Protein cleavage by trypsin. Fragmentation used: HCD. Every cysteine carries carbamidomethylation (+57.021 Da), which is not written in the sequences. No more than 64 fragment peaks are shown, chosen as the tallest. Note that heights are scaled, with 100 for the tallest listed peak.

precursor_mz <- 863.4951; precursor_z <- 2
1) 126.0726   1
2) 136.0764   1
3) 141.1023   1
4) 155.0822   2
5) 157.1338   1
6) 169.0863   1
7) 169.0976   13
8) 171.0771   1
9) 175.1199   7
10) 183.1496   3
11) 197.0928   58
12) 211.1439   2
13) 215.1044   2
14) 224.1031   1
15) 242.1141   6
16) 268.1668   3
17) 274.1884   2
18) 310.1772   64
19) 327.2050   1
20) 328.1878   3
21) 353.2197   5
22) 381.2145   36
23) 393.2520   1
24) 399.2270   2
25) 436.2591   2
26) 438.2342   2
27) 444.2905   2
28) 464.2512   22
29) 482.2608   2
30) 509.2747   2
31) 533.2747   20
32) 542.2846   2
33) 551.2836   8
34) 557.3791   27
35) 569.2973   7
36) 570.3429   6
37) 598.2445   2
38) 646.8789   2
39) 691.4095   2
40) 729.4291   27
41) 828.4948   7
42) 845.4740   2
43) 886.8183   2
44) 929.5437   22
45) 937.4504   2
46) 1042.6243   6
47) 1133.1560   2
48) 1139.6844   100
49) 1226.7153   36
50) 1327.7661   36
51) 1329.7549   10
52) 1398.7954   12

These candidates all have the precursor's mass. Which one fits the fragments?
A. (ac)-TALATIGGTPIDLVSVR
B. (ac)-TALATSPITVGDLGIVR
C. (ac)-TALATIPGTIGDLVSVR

(ac)-TALATSPITVGDLGIVR, choice B.

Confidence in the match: confident, 99%
Ions assigned: y11 = 1139.6844, b3-H2O = 310.1772, b2-H2O = 197.0928, y12 = 1226.7153, y13 = 1327.7661, b4-H2O = 381.2145, y5 = 557.3791, y7 = 729.4291, y9 = 929.5437, y14 = 1398.7954, y8 = 828.4948, b6-H2O = 569.2973, y1 = 175.1199, y11^2 = 570.3429, y10 = 1042.6243, int PI-CO = 183.1496, b3 = 328.1878, b2 = 215.1044, int PI = 211.1439, b5-H2O = 482.2608, b4 = 399.2270, y4 = 444.2905, y2 = 274.1884